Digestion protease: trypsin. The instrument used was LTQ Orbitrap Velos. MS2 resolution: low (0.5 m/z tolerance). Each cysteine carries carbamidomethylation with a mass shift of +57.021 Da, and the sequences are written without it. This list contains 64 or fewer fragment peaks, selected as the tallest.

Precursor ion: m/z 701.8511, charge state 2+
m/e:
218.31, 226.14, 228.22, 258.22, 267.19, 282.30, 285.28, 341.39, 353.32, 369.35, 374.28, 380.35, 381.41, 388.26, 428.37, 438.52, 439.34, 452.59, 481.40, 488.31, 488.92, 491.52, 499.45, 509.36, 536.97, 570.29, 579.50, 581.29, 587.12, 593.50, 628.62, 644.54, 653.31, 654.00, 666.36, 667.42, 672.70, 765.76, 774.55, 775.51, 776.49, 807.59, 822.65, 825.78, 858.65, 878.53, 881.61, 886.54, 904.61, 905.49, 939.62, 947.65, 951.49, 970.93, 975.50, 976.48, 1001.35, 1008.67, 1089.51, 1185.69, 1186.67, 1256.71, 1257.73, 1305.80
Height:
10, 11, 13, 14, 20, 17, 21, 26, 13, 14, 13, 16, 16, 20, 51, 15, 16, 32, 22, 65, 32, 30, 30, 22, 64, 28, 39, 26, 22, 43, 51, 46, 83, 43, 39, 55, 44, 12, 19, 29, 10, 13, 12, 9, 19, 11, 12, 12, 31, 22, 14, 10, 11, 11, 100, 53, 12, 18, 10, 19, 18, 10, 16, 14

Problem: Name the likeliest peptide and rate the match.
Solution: PPAEGEGHEAPIAK (almost certain, 99%)

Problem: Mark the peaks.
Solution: y2 = 218.31, y4 = 428.37, b5 = 452.59, y5-H2O = 481.40, b10 2+ = 488.31, y5 = 499.45, b11 2+ = 536.97, b6 = 581.29, b12 2+ = 593.50, y6 = 628.62, y13 2+ = 653.31, y7 = 765.76, b8 = 775.51, b8 iso1 = 776.49, y8 = 822.65, b9-H2O = 886.54, b9 = 904.61, b9 iso1 = 905.49, y9 = 951.49, b10 = 975.50, b10 iso1 = 976.48, y10 = 1008.67, b12 = 1185.69, b13 = 1256.71, y13 = 1305.80